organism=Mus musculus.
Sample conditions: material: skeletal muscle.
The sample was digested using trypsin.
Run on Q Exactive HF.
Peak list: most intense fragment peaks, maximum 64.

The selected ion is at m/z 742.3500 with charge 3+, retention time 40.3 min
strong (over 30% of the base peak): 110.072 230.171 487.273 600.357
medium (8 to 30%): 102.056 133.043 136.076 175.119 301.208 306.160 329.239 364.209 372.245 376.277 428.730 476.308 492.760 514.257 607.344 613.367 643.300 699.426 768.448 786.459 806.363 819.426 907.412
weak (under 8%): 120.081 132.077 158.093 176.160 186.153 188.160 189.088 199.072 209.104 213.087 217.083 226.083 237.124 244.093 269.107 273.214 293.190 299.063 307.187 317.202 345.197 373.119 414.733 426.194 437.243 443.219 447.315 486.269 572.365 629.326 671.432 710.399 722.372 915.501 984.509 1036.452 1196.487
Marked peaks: imm E (102.056), imm H (110.072), imm C(cam) (133.043), imm Y (136.076), y1-NH3 (158.093), y1 (175.119), internal SE-CO (189.088), internal SE-H2O (199.072), internal AH (209.104), internal SE (217.083), internal EN-H2O (226.083), intact tag (230.171), internal EN (244.093), internal HM (269.107), a1 (273.214), b1 (301.208), y2 (306.160), b2 (372.245), y3-NH3 (426.194), y3 (443.219), b3 (487.273), y4 (514.257), a4 (572.365), b4 (600.357), y5 (643.300), a5 (671.432), b5 (699.426), b6-H2O (768.448), b6 (786.459), y6 (806.363), y7 (907.412), b7 (915.501), y8 (1036.452), y9 (1196.487)
Peptide call: (tmt)-AADLVSENC(cam)ETYEAHMR
Match confidence: 99%
Modifications: a TMT 6/10/11-plex tag on the N-terminus and carbamidomethylation on C9
Monoisotopic mass: 2224.0092 Da
Error: +8.5 ppm
Intensity explained: 68%
Protein match: Selenocysteine lyase (Scly, Q9JLI6)
Organism: Mus musculus
Precursor neutral mass: 2224.028 Da